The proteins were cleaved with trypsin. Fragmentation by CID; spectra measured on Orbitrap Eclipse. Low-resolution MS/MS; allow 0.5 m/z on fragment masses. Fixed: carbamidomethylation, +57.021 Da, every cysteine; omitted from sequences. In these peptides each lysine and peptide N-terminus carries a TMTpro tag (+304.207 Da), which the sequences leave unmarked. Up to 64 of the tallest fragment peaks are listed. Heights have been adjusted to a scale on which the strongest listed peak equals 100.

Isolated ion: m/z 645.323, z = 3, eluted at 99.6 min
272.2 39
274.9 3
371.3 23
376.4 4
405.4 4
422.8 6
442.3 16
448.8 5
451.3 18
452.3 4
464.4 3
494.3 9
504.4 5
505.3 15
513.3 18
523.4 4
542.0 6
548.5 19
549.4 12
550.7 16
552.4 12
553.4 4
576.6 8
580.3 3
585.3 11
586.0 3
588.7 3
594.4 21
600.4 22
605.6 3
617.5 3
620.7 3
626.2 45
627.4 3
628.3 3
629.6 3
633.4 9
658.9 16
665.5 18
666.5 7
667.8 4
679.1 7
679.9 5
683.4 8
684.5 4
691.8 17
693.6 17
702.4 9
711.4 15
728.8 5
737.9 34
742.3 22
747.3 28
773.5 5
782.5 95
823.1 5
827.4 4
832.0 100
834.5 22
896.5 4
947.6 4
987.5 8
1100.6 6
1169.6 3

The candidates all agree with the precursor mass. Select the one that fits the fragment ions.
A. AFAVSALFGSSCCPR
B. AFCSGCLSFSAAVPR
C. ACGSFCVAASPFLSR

Candidate B: AFCSGCLSFSAAVPR. Per candidate, the matched b and y ions number 8 for A, 15 for B and 6 for C.

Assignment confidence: very high
Marked peaks:
272.2 → y2
371.3 → y3
376.4 → b1
442.3 → y4
494.3 → b6++
505.3 → b2-H2O
513.3 → y5
523.4 → b2
550.7 → b7++
585.3 → b8-H2O++
594.4 → b8++
600.4 → y6
626.2 → y12++
658.9 → b9-H2O++
667.8 → b9++
683.4 → b3
684.5 → b3 iso1
702.4 → b10-H2O++
711.4 → b10++
737.9 → b11-H2O++
747.3 → b11++ or y7
773.5 → b12-H2O++
782.5 → b12++
823.1 → b13-H2O++
827.4 → b5
832.0 → b13++
834.5 → y8
947.6 → y9
987.5 → b6
1100.6 → b7
1169.6 → b8-H2O